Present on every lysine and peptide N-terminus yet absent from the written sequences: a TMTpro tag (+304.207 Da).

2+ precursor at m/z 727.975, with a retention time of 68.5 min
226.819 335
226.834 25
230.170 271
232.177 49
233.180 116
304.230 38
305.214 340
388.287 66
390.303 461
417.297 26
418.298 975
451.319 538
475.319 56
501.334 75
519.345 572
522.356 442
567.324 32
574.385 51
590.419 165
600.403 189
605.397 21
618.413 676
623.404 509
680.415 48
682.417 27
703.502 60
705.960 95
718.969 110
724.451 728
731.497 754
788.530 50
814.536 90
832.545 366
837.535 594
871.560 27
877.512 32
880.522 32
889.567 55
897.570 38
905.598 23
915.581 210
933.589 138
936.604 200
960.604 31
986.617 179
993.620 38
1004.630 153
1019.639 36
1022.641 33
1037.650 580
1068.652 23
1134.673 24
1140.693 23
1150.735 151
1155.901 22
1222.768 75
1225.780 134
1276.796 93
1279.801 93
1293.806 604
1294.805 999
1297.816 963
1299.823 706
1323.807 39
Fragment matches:
- 451.319: y1
- 522.356: y2
- 623.404: y3
- 724.451: y4
- 837.535: y5
- 936.604: y6
- 1037.650: y7
- 418.298: b1
- 519.345: b2
- 618.413: b3
- 731.497: b4
- 832.545: b5
- 933.589: b6
- 1004.630: b7
- 605.397: y3-H2O
- 1019.639: y7-H2O
- 501.334: b2-H2O
- 600.403: b3-H2O
- 814.536: b5-H2O
- 915.581: b6-H2O
- 986.617: b7-H2O
- 390.303: a1
- 590.419: a3
- 703.502: a4
- 905.598: a6
- 718.969: precursor-H2O^2
- 305.214: tag ion
Proposed sequence: ITVLTTAK 0.99
Mods: only the fixed ones
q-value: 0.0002
Taxon: Bdellovibrio bacteriovorus
Measured neutral mass: 1453.935 Da
Order not shown by the fragments: none

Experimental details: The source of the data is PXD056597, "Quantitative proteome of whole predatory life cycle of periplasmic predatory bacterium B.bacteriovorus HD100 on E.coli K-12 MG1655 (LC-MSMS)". Species: Bdellovibrio bacteriovorus HD100. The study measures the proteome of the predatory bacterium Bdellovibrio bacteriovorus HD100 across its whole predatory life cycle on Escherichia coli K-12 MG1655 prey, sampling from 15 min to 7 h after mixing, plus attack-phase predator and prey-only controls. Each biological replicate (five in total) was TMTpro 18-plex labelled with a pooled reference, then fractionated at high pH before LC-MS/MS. Sample conditions: strain: HD100 and K-12 MG1655; material: cell pellet; genotype: wild type; medium: Ca/HEPES buffer. Protease for the digest: trypsin. Data acquired on Orbitrap Fusion Lumos.